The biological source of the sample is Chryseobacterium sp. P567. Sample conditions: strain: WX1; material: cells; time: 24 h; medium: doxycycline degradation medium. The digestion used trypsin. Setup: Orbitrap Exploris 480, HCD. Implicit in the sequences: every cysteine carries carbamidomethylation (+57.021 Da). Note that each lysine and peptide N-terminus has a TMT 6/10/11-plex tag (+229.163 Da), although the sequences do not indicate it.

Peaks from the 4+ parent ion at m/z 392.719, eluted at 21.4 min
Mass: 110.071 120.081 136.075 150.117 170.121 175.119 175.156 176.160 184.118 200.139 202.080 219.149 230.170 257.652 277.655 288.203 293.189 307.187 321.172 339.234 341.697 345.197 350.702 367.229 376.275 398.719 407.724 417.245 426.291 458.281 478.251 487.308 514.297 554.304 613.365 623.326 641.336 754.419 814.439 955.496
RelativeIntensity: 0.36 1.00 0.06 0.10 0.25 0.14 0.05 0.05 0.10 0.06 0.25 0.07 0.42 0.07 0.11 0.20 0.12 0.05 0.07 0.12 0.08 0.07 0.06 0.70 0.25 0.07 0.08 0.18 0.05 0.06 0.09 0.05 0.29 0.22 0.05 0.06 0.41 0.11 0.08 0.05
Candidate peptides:
- HFVSNISHELR - firm
Modified residues: only the fixed ones | Intensity explained: 81% | Bond coverage: 10 of 10 | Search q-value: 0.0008 | Precursor neutral mass: 1566.847 Da | Residues the ladder does not order: none
Annotation:
imm. F: 120.08
b1: 367.23
tag ion: 230.17
y5: 641.34
imm. H: 110.07
b2: 514.30
int(SN): 202.08
y4: 554.30
y2: 288.20
y3: 417.25
y1: 175.12
a1: 339.23
y4++: 277.66
y6: 754.42
b1++: 184.12
y8++: 478.25
b5: 814.44
b5++: 407.72
b4-H2O++: 341.70
b2++: 257.65
y5++: 321.17
b5-H2O++: 398.72
b4++: 350.70
y5-H2O: 623.33
y8: 955.50
b3: 613.37
b3++: 307.19